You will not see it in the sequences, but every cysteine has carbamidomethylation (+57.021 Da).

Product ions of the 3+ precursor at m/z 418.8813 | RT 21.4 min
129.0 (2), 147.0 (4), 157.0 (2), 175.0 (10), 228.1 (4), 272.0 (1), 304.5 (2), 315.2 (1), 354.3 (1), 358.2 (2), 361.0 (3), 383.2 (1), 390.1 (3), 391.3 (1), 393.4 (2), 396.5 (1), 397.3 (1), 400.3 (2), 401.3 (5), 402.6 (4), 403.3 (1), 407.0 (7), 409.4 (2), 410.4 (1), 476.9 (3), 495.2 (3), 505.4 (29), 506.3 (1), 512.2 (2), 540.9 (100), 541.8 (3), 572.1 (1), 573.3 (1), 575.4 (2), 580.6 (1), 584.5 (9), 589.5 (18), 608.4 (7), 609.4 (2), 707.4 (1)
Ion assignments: y5 = 495.2 | y6 +I = 608.4 | y9^2 +NMV = 476.9 | y10^2 +G = 505.4 | y11^2 +A = 540.9 | y11^3 = 361.0 | y12^2 +S = 584.5 | y12^3 = 390.1 | b2 +SS = 175.0 | y12-H2O^2 = 575.4 | b2-H2O = 157.0 | b3-H2O = 228.1 | y6+i = 609.4
Proposed sequence: SSAGNMVIHGGPK, near certain
PTMs: none; Monoisotopic mass: 1253.6187 Da; Precursor error: +2.7 ppm; Matched intensity: 71%; Bonds covered: 6 of 12; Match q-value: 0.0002; Protein match: ESX-3 secretion system protein EccC3 (eccC3, P9WNA9); Location: 820-832; Organism: Mycobacterium tuberculosis; Precursor neutral mass: 1253.622 Da; Residues whose order the peaks leave open: N5-V7, H9-K13

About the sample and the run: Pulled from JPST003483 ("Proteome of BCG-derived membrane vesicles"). Sample origin: Mycobacterium tuberculosis variant bovis BCG. Experimental condition: strain: BCG; material: membrane vesicles; extract: SDS-PAGE in-gel tryptic digest. Cleavage enzyme: trypsin. Acquisition was done on LTQ Orbitrap Velos Pro. MS2 resolution: low (0.5 m/z tolerance).